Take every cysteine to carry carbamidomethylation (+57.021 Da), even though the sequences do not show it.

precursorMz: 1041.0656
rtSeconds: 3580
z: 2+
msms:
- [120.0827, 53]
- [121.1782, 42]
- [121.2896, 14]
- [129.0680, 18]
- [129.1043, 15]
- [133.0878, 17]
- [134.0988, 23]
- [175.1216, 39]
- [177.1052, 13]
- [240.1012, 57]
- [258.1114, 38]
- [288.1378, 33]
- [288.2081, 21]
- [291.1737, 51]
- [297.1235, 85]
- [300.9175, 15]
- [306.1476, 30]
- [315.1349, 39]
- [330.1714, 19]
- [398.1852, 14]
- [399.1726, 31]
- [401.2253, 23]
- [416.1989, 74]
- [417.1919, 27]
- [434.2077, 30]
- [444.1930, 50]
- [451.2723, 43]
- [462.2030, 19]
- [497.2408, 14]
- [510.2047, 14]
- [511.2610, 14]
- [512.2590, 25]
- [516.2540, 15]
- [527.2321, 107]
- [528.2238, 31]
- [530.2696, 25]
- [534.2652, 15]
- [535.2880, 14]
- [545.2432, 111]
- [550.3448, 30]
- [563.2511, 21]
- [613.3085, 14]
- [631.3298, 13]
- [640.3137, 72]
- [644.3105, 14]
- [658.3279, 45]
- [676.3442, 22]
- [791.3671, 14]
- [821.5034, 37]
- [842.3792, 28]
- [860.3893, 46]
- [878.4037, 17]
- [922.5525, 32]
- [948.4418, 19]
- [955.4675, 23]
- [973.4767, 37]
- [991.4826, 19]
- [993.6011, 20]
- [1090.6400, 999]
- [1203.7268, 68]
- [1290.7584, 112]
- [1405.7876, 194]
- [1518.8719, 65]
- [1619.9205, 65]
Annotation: y10 (1090.6400), y13 (1405.7876), y12 (1290.7584), b5-H2O (545.2432), b3-H2O (297.1235), y11 (1203.7268), y14 (1518.8719), y15 (1619.9205), b2-H2O (240.1012), imm(F) (120.0827), b4-H2O (444.1930), b8-H2O (860.3893), b6-H2O (658.3279), y3 (451.2723), b3 (315.1349), y1 (175.1216), b2 (258.1114), y7 (821.5034), b9-H2O (973.4767), internal GFT-H2O (288.1378), y8 (922.5525), y4 (550.3448), a4 (434.2077), internal GFT (306.1476), b6 (676.3442), y2 (288.2081), b5 (563.2511), b4 (462.2030), b9 (991.4826), internal TID (330.1714), b8 (878.4037), b7 (791.3671)
First choice: EQGFTIDSIPATGTIVYLR
Certainty: 0.99
Other candidates: nothing close
Modified residues: none | Formula: C94H149N23O30 | Calculated mass: 2080.0841 Da | Share of listed intensity explained: 75% | Taxon: Carnobacterium divergens | Observed mass: 2080.117 Da | Order taken from the database: E1-Q2, P10-A11, G13-I15

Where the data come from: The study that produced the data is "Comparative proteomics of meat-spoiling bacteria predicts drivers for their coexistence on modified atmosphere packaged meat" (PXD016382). Sample conditions: material: bacterial cells; medium: meat simulation medium; time: exponential growth phase. Digestion enzyme: trypsin. Spectra were acquired by HCD fragmentation; the instrument was Q Exactive HF-X.